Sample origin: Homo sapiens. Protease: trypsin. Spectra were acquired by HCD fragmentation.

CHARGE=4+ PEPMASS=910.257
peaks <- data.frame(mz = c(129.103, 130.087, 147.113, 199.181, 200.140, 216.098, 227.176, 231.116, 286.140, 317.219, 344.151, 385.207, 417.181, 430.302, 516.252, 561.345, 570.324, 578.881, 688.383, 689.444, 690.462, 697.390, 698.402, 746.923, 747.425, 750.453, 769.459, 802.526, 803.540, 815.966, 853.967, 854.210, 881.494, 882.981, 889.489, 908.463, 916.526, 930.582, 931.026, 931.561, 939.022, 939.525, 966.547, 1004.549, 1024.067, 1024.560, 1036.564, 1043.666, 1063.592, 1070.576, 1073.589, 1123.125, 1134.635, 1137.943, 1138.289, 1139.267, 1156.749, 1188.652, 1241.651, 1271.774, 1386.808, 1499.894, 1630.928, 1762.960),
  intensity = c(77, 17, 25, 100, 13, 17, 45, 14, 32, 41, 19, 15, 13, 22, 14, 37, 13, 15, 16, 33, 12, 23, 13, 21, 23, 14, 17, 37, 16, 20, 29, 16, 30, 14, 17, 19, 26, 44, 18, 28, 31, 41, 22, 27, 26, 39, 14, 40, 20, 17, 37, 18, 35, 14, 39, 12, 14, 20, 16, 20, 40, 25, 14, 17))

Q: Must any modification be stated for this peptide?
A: Nope.

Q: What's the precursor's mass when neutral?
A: In daltons, 3636.999, from (m/z − 1.00728) × 4.

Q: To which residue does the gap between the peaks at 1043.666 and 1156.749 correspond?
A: Delta = 113.083; match: leucine or isoleucine (L/I) (residue mass 113.084).

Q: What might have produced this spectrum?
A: LISQQKAFFAKMVVDAVMMLDDLLQLKMIGIK
Probability correct: 99%
Not ruled out: none

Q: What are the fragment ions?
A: 129.103 y1-H2O, 130.087 y1-NH3, 147.113 y1, 199.181 a2, 200.140 internal KA, 216.098 internal SQ, 227.176 b2, 231.116 internal MV, 286.140 internal VDA, 317.219 y3, 385.207 internal VVDA, 417.181 internal DAVM, 430.302 y4, 561.345 y5, 570.324 b5, 578.881 y10²⁺, 688.383 b12-H2O²⁺, 689.444 y6, 697.390 b12²⁺, 746.923 b13²⁺, 747.425 b13²⁺ 13C, 750.453 y13²⁺, 769.459 b7, 802.526 y7, 815.966 y14²⁺, 853.967 b15²⁺, 881.494 y15²⁺, 889.489 b16²⁺, 916.526 b8, 930.582 y8, 931.026 y16²⁺, 939.022 b17²⁺, 939.525 b17²⁺ 13C, 966.547 y17²⁺, 1004.549 b18²⁺, 1024.067 y18²⁺, 1024.560 y18²⁺ 13C, 1043.666 y9, 1063.592 b9, 1073.589 y19²⁺, 1123.125 y20²⁺, 1134.635 b10, 1137.943 y30³⁺, 1156.749 y10, 1188.652 y21²⁺, 1241.651 b22²⁺, 1271.774 y11, 1386.808 y12, 1499.894 y13, 1630.928 y14, 1762.960 y31²⁺

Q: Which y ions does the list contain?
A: y1, y3, y4, y5, y6, y7, y8, y9, y10, y11, y12, y13, y14, y15, y16, y17, y18, y19, y20, y21, y30 and y31.

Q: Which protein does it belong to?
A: T-complex protein 1 subunit eta (CCT7, Q99832), residues 167 to 198.